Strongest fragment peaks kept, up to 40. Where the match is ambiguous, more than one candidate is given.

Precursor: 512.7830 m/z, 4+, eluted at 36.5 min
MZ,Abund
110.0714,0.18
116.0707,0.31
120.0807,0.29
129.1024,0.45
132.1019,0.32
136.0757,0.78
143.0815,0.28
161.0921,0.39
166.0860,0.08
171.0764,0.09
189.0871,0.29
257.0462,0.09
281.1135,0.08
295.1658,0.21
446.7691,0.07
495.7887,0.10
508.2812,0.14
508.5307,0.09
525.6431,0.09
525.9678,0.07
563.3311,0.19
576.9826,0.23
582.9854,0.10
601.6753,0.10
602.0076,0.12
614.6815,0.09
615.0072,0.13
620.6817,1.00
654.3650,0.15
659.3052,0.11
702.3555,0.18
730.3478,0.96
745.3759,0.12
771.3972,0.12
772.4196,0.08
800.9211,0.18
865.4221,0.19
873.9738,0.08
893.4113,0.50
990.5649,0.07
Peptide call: STGDLLRSEVSSGSARGKKL
Match probability: 0.90
Runners-up: n/a
Calculated mass: 2047.1022 Da | Precursor mass error: +0.3 ppm | Bonds covered: 7 of 19 | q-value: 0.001 | From protein: Adenylate kinase isoenzyme 1 (AK1, P00568) | Residues: 38-57
Peak annotations:
132.10 → y(1)
990.56 → y(10)
495.79 → y(10)++
525.64 → y(15)+++
563.33 → y(16)+++
601.68 → y(17)+++
620.68 → y(18)+++
654.37 → y(19)+++
189.09 → b(2)
171.08 → b(2)-H2O
161.09 → a(2)
508.28 → p-H2O++++
508.53 → p-NH3++++
602.01 → y(17)+++ M+1

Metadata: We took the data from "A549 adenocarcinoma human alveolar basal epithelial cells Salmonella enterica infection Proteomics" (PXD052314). The study's record names Escherichia coli and Homo sapiens. Sample details: strain: A549; material: cells. Prep note: protease digestion skipped. Acquired on Orbitrap Exploris 480 with HCD.